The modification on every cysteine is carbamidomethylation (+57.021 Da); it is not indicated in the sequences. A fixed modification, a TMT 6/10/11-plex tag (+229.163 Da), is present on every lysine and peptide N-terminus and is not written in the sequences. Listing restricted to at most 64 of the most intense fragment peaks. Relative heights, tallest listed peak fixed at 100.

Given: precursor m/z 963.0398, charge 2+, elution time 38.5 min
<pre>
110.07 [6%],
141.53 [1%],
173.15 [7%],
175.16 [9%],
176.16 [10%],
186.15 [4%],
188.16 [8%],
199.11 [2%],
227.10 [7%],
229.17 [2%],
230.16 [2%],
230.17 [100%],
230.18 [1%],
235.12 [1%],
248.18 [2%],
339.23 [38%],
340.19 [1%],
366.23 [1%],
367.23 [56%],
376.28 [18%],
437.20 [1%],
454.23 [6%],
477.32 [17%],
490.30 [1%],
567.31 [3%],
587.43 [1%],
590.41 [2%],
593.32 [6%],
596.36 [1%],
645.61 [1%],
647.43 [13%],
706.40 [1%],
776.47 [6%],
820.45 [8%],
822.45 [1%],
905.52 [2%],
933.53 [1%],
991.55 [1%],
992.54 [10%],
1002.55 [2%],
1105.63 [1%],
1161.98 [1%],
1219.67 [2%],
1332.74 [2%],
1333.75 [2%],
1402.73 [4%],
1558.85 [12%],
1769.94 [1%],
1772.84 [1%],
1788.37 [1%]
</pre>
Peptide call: HPELNISEEGITK 99%
Chemical formula: C79[13C]8H143N19[15N]2O27
Matched intensity: 83%
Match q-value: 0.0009
From protein: Nucleolar transcription factor 1 (Ubtf, P25976)
Residues: 267-279
Species: Mus musculus
Residues the ladder does not order: P2-E3
Assignments:
| m/z | ion |
|---|---|
| 110.07 | H immonium |
| 199.11 | int. PE-CO |
| 227.10 | int. PE |
| 230.17 | whole tag |
| 339.23 | a1 |
| 340.19 | int. PEL |
| 367.23 | b1 |
| 376.28 | y1 |
| 454.23 | int. PELN |
| 477.32 | y2 |
| 567.31 | int. PELNI |
| 590.41 | y3 |
| 593.32 | b3 |
| 647.43 | y4 |
| 706.40 | b4 |
| 776.47 | y5 |
| 820.45 | b5 |
| 905.52 | y6 |
| 933.53 | b6 |
| 992.54 | y7 |
| 1002.55 | b7-H2O |
| 1105.63 | y8 |
| 1219.67 | y9 |
| 1332.74 | y10 |
| 1333.75 | y10 isotope |
| 1558.85 | y12 |

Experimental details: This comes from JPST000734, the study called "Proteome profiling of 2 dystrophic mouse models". The sample was prepared from Mus musculus. Experimental condition: strain: C57BL/6 background; material: tibialis anterior muscle; health: mixed: healthy and Duchenne muscular dystrophy models; multiplexed genotypes: wild type, mdx, mdx52 (3 mice each); fraction: IEF fraction 68. The digesting enzyme was trypsin. Instrument: Q Exactive (fragmentation by HCD).